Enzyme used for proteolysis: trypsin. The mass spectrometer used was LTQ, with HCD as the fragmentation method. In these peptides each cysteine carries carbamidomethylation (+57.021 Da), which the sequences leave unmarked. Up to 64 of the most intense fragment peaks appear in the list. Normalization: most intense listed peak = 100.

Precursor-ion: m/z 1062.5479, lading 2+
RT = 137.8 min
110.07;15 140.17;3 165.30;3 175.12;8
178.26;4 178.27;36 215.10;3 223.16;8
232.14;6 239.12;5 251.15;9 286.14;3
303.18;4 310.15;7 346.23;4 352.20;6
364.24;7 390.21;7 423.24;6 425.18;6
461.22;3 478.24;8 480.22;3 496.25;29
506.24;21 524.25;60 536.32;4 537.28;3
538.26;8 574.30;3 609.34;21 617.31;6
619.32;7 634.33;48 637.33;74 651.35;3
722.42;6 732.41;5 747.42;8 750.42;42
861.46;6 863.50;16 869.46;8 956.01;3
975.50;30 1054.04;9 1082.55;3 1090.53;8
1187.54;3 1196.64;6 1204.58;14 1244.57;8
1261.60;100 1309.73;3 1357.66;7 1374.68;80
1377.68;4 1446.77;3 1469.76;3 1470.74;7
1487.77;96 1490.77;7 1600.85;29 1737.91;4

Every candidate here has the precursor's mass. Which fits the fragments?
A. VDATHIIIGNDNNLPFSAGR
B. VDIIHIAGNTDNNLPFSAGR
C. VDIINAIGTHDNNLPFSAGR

Candidate A: VDATHIIIGNDNNLPFSAGR. Counting the matched b and y ions gives 25 for A, 13 for B and 13 for C.

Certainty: 0.99
Assignments: y1 175.12, y2 232.14, y3 303.18, y4 390.21, y5 537.28, y6 634.33, y7 747.42, y8 861.46, y9 975.50, y10 1090.53, y11 1204.58, y12 1261.60, y13 1374.68, y14 1487.77, y15 1600.85, y16 1737.91, y16^2+ 869.46, b2 215.10, b3 286.14, b5 524.25, b6 637.33, b7 750.42, b8 863.50, b13 1377.68, b14 1490.77, y6-NH3 617.31, y11-NH3 1187.54, y12-NH3 1244.57, y13-NH3 1357.66, y14-H2O 1469.76, y14-NH3 1470.74, b5-H2O 506.24, b6-H2O 619.32, b7-H2O 732.41, a5 496.25, a6 609.34, a7 722.42, precursor-NH3^2+ 1054.04, HI-CO internal 223.16, TH internal 239.12, HI internal 251.15, ATH internal 310.15, THI internal 352.20, HII internal 364.24, ATHI internal 423.24, DATH internal 425.18, imm(H) 110.07